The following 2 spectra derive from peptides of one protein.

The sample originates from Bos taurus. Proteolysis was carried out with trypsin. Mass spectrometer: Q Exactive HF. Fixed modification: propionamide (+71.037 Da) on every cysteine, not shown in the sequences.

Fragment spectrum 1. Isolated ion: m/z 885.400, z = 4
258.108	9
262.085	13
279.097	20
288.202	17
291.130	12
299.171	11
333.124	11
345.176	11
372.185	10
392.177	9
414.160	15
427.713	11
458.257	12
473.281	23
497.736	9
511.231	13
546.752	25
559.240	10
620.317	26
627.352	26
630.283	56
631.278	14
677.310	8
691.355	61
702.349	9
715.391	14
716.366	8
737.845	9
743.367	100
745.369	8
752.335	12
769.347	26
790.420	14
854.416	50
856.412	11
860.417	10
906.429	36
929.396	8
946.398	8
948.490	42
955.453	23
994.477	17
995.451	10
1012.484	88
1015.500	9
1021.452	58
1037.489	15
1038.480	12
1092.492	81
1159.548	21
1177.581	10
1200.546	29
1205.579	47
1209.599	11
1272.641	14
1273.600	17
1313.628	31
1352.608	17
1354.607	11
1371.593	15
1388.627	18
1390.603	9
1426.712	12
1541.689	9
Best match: REDSAALYDAIM[Oxidation]NAGQEEGIDNFGTYAM[Oxidation]NALR
Match confidence: 99%
Fragment annotation:
y2: 288.20
y4: 473.28
y5: 620.32
y6: 691.36
y7: 854.42
y7 2+: 427.71
y8: 955.45
y9: 1012.48
y10: 1159.55
y11: 1273.60
y12: 1388.63
b5: 559.24
b6: 630.28
b7: 743.37
b7 2+: 372.19
b8: 906.43
b9: 1021.45
b9 2+: 511.23
b10: 1092.49
b10 2+: 546.75
b11: 1205.58
b12: 1352.61
b14 2+: 769.35
y6-CH4SO: 627.35
y7-CH4SO: 790.42
y9-CH4SO: 948.49
y9-H2O: 994.48
y9-NH3: 995.45
y9-H2O 2+: 497.74
y11-CH4SO: 1209.60
y12-NH3: 1371.59
y14-NH3: 1541.69
a11: 1177.58
internal QE: 258.11
internal M[Oxidation]N: 262.09
internal YD: 279.10
internal NAL: 299.17
internal M[Oxidation]NA: 333.12
internal LYD: 392.18

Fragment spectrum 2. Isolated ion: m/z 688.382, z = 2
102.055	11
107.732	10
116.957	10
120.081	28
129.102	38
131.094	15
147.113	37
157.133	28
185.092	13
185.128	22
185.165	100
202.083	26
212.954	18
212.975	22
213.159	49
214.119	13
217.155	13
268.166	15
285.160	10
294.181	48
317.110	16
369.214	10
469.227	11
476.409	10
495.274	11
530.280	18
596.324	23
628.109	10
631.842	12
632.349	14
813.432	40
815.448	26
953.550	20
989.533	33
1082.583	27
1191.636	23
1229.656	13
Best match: IATTPVRVDEFK
Match confidence: 99%
Fragment annotation:
y1: 147.11
y2: 294.18
y8: 989.53
y8 2+: 495.27
y10: 1191.64
y10 2+: 596.32
y11 2+: 631.84
b2: 185.13
b10: 1082.58
b11: 1229.66
y1-H2O: 129.10
b3-H2O: 268.17
b4-H2O: 369.21
a2: 157.13
Imm-E: 102.06
Imm-F: 120.08

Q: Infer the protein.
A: Dimethylglycine dehydrogenase (DMGDH, F1MDJ6).

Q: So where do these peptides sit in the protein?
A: IATTPVRVDEFK (137-148), REDSAALYDAIMNAGQEEGIDNFGTYAMNALR (688-719).

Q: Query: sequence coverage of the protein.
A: 44 of 899 residues covered (5%).